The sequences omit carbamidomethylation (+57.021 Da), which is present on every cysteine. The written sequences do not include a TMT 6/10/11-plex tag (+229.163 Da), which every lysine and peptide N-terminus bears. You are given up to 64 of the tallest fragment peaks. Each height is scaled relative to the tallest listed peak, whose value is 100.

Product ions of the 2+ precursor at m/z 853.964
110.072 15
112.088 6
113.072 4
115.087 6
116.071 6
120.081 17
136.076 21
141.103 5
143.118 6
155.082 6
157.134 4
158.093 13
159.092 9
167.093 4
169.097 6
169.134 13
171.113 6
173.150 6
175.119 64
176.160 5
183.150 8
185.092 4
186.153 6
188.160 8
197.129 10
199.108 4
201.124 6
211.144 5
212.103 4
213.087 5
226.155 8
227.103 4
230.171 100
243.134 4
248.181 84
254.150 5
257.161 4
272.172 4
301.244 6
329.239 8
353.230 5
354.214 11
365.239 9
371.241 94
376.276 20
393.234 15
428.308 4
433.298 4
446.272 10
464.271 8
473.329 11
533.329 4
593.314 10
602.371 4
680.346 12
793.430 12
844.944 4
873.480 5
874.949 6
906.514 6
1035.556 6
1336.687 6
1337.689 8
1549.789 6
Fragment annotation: 175.119 is y(1) +R, 371.241 is y(3) +PV, 393.234 is b(1) +Y, 464.271 is b(2) +A, 593.314 is b(3) +E, 680.346 is b(4) +S, 793.430 is b(5) +L, 906.514 is b(6) +L, 1035.556 is b(7) +E, 1336.687 is b(10) +SVD, 158.093 is y(1)-NH3, 257.161 is y(2)-NH3, 353.230 is y(3)-H2O, 354.214 is y(3)-NH3, 365.239 is a(1), 112.088 is immonium R-NH3, 136.076 is immonium Y, 230.171 is intact tag, 1337.689 is b(10) 13C
Sequence: YAESLLESVDPVR - 99%
PTMs: only the fixed ones; Formula: C73[13C]4H124N17[15N]O25; Bonds covered: 9 of 12; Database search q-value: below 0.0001; Protein match: MoxR protein-like (Synpcc7942_1879, Q31M10); Protein's organism: Synechococcus elongatus

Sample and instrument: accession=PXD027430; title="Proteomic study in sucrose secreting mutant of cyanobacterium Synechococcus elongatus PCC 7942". Source species: Synechococcus elongatus PCC 7942 = FACHB-805. Conditions of this sample: strain: PCC 7942. The proteins had been digested by trypsin. The data come from Q Exactive HF.